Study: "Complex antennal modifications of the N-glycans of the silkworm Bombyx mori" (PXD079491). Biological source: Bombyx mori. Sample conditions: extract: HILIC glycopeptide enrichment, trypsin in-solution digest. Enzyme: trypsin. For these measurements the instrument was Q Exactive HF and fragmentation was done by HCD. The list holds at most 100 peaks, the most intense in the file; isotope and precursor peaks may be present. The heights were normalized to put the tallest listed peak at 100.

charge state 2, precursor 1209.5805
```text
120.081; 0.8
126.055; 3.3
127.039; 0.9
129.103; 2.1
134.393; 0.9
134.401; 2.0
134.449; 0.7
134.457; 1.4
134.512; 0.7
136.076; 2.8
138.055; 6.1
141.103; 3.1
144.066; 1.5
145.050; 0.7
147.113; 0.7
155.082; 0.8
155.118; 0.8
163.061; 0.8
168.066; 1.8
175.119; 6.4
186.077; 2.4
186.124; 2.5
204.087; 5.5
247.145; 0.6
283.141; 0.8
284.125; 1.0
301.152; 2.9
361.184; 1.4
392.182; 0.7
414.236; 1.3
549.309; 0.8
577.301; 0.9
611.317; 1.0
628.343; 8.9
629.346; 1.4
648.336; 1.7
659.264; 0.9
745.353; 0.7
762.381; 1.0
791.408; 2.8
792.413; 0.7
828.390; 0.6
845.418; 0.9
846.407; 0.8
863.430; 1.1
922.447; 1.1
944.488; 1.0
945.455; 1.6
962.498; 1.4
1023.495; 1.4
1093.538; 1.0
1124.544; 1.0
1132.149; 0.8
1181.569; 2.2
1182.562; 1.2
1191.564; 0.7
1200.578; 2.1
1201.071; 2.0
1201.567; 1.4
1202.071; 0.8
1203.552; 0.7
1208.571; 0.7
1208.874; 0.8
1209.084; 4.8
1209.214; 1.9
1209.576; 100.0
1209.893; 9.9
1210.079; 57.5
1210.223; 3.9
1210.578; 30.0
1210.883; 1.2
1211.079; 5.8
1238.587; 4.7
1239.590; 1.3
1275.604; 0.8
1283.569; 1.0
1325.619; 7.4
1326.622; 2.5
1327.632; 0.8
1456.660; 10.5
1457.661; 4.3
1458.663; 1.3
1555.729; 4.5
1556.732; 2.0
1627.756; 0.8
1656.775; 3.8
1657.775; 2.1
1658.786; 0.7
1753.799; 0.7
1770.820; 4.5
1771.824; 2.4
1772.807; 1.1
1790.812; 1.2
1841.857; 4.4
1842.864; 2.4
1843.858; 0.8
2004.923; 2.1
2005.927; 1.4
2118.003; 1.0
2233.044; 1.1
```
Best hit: [Carbamidomethyl]-KDLYANTVMSGGTTMYPGIADR
Estimated confidence: 90%
Modified residues: carbamidomethylation on the N-terminus | Calculated monoisotopic mass: 2417.1355 Da | Precursor mass error: +4.5 ppm | Explained intensity: 83%
Peaks accounted for: 136.076: imm. Y; 155.082: int(PG); 175.119: y1; 186.124: b1; 283.141: b2-H2O; 284.125: b2-NH3; 301.152: b2; 361.184: y3; 392.182: int(DLY); 414.236: b3; 549.309: a4; 577.301: b4; 611.317: y6-NH3; 628.343: y6; 629.346: y6 M+1; 648.336: b5; 745.353: b6-NH3; 762.381: b6; 791.408: y7; 792.413: y7 M+1; 845.418: b7-H2O; 846.407: b7-NH3; 863.430: b7; 922.447: y8; 944.488: b8-H2O; 962.498: b8; 1023.495: y9; 1093.538: b9; 1124.544: y10; 1181.569: y11; 1182.562: y11 M+1; 1200.578: parent-H2O^2; 1201.071: parent-H2O^2 M+1; 1201.567: parent-H2O^2 M+2; 1202.071: parent-H2O^2 M+3; 1209.576: parent^2; 1210.079: parent^2 M+1; 1210.578: parent^2 M+2; 1211.079: parent^2 M+3; 1238.587: y12; 1239.590: y12 M+1; 1325.619: y13; 1326.622: y13 M+1; 1327.632: y13 M+2; 1456.660: y14; 1457.661: y14 M+1; 1458.663: y14 M+2; 1555.729: y15; 1556.732: y15 M+1; 1627.756: b15; 1656.775: y16; 1657.775: y16 M+1; 1658.786: y16 M+2; 1753.799: y17-NH3; 1770.820: y17; 1771.824: y17 M+1; 1790.812: b16; 1841.857: y18; 1842.864: y18 M+1; 1843.858: y18 M+2; 2004.923: y19; 2005.927: y19 M+1; 2118.003: y20; 2233.044: y21